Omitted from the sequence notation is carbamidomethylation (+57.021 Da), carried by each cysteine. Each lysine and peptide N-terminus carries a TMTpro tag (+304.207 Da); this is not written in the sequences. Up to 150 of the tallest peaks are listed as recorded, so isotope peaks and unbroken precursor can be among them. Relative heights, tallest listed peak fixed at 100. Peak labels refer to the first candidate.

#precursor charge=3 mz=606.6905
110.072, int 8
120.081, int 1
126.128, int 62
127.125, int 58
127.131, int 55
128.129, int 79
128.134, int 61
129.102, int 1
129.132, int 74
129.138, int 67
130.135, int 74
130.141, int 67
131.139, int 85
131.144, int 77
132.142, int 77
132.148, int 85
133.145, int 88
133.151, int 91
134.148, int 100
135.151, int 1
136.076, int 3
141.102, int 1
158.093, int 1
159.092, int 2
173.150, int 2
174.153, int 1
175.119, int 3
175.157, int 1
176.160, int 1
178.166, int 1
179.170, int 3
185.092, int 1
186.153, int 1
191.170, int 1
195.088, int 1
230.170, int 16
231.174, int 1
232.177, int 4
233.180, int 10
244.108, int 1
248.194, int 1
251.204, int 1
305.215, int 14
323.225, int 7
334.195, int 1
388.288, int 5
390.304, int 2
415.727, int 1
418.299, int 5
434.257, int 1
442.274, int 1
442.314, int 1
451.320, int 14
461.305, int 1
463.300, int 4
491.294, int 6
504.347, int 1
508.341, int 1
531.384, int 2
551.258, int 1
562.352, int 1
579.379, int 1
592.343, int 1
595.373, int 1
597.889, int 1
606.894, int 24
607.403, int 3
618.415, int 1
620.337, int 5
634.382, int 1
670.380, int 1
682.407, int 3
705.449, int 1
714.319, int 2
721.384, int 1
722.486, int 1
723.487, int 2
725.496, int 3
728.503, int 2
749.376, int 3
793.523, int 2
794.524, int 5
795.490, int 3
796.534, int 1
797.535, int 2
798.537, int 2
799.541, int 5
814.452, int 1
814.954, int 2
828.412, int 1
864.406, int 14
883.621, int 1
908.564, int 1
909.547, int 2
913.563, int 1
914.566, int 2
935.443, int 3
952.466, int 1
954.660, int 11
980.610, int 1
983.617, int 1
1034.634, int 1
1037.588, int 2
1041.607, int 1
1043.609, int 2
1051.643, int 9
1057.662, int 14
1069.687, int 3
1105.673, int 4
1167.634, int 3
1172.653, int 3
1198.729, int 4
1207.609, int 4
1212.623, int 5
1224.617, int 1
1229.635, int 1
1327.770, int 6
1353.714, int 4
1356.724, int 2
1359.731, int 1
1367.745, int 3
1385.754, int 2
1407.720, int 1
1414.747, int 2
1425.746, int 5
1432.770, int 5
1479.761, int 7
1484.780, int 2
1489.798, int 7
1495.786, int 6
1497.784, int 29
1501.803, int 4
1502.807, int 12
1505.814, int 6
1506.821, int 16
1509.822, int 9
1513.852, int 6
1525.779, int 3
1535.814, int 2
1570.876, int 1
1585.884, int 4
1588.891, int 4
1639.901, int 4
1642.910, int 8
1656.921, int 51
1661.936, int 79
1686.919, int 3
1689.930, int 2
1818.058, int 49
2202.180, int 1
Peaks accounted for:
| m/z | ion |
|---|---|
| 451.32 | y1 |
| 883.62 | y2 |
| 442.31 | y2²⁺ |
| 954.66 | y3 |
| 1069.69 | y4 |
| 1198.73 | y5 |
| 1327.77 | y6 |
| 491.29 | b1 |
| 620.34 | b2 |
| 749.38 | b3 |
| 864.41 | b4 |
| 935.44 | b5 |
| 1367.75 | b6 |
| 463.30 | a1 |
| 592.34 | a2 |
| 721.38 | a3 |
| 1818.06 | prec |
| 159.09 | immonium W |
| 305.22 | tag ion |
| 126.13 | reporter ion |
| 127.13 | reporter ion |
| 127.13 | reporter ion |
| 128.13 | reporter ion |
| 128.13 | reporter ion |
| 129.13 | reporter ion |
| 129.14 | reporter ion |
| 130.14 | reporter ion |
| 130.14 | reporter ion |
| 131.14 | reporter ion |
| 131.14 | reporter ion |
| 132.14 | reporter ion |
| 132.15 | reporter ion |
| 133.15 | reporter ion |
| 133.15 | reporter ion |
| 134.15 | reporter ion |
| 135.15 | reporter ion |
Peptide candidates:
1) WEEDAKK: 0.90
Error: -0.4 ppm | From protein: Protein phosphatase 1 regulatory subunit (PPP1R12A, A0A9F5JCV6) | Protein's organism: Python bivittatus

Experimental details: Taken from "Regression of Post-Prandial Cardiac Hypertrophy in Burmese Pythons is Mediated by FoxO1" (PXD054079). In terms of species, the sample is from Python bivittatus. Peptides were produced with trypsin as the protease. Instrument used: Q Exactive HF-X. Charge deconvolution was applied to those fragments whose charge was readable.